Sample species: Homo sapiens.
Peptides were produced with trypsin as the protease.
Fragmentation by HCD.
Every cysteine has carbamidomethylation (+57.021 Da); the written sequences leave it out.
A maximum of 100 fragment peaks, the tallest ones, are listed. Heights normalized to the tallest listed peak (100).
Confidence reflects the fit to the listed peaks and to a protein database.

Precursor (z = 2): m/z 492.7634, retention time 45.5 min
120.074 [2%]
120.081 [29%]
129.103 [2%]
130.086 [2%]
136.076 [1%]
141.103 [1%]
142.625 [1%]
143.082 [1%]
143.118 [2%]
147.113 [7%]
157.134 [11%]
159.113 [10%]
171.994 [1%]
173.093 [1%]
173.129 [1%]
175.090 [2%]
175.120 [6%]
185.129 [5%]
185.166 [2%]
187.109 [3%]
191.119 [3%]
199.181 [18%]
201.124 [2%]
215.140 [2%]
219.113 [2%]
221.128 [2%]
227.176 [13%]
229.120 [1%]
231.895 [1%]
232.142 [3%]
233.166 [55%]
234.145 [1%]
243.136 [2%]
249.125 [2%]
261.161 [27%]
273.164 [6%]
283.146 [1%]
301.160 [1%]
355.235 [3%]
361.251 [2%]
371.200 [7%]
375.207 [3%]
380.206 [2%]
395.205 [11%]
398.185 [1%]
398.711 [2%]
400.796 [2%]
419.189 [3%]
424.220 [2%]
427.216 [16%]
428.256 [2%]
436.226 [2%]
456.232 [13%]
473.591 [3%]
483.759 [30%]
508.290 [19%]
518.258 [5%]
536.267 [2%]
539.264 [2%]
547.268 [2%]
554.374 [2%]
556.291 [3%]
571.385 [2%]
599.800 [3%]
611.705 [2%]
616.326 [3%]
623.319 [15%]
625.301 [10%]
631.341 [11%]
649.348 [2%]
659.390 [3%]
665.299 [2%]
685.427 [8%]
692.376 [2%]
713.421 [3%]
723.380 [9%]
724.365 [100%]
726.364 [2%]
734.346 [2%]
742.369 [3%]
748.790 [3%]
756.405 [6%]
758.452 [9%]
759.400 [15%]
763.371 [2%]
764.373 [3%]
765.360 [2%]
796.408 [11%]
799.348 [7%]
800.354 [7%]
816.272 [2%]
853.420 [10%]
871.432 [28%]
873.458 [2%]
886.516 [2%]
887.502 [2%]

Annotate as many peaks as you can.
  120.081 F immonium
  136.076 Y immonium
  175.120 y1
  201.124 internal N[+0.9840]L-28
  221.128 internal FT-28
  229.120 internal N[+0.9840]L
  232.142 y2
  233.166 a2
  249.125 internal FT
  261.161 b2
  395.205 y3
  427.216 y7-18^2
  436.226 y7^2
  483.759 p-18^2
  508.290 y4
  623.319 y5
  724.365 y6
  853.420 y7-18
  871.432 y7

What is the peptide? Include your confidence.
IFTN[+0.9840]LYGR, probability 0.99

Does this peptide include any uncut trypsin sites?
No missed cleavages.

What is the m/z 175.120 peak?
The signal at m/z 175.120 corresponds to y1, namely the last residue (R), charge 1+.